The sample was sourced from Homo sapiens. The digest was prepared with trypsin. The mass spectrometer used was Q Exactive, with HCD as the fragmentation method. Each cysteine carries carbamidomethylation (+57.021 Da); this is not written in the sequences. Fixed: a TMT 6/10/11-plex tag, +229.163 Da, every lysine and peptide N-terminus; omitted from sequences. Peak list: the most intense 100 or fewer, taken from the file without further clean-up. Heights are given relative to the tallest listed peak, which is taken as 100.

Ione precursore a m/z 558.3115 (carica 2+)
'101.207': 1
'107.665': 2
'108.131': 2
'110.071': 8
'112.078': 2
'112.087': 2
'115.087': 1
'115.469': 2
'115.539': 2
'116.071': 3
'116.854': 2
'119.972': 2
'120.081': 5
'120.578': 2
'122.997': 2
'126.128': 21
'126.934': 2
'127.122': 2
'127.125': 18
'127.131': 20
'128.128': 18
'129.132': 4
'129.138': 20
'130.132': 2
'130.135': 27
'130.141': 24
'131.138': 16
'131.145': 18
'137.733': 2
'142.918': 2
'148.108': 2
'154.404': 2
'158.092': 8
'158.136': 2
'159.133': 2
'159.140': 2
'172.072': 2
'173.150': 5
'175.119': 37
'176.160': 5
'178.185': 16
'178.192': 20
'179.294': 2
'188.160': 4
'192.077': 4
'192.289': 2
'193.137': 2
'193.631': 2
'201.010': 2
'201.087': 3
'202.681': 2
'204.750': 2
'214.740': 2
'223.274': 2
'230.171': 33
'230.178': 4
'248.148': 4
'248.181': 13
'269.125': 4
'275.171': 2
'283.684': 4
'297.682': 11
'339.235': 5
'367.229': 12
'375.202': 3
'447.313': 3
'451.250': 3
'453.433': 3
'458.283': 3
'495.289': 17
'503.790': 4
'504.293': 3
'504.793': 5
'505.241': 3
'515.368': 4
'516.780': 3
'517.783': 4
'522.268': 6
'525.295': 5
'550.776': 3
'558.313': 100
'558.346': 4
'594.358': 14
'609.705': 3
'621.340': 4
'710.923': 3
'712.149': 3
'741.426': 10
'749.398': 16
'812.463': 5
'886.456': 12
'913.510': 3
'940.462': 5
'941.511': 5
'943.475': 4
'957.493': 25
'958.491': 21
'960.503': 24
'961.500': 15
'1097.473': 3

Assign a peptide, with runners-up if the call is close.
HQVFAER (99%)

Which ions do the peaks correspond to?
* 110.071 = H immonium
* 112.087 = R-NH3 immonium
* 120.081 = F immonium
* 126.128 = reporter ion
* 127.122 = reporter ion
* 127.125 = reporter ion
* 127.131 = reporter ion
* 128.128 = reporter ion
* 129.132 = reporter ion
* 129.138 = reporter ion
* 130.132 = reporter ion
* 130.135 = reporter ion
* 130.141 = reporter ion
* 131.138 = reporter ion
* 131.145 = reporter ion
* 158.092 = y1-NH3
* 175.119 = y1
* 230.171 = intact tag
* 339.235 = a1
* 367.229 = b1
* 375.202 = y3
* 495.289 = b2
* 505.241 = y4-NH3
* 522.268 = y4
* 558.313 = prec^2+
* 594.358 = b3
* 621.340 = y5
* 741.426 = b4
* 749.398 = y6
* 812.463 = b5
* 913.510 = a6
* 941.511 = b6

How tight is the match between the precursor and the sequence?
Error -0.2 ppm vs. calculated m/z 558.3116.

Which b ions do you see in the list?
b1, b2, b3, b4, b5 and b6.

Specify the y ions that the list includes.
y1, y3, y4, y5 and y6.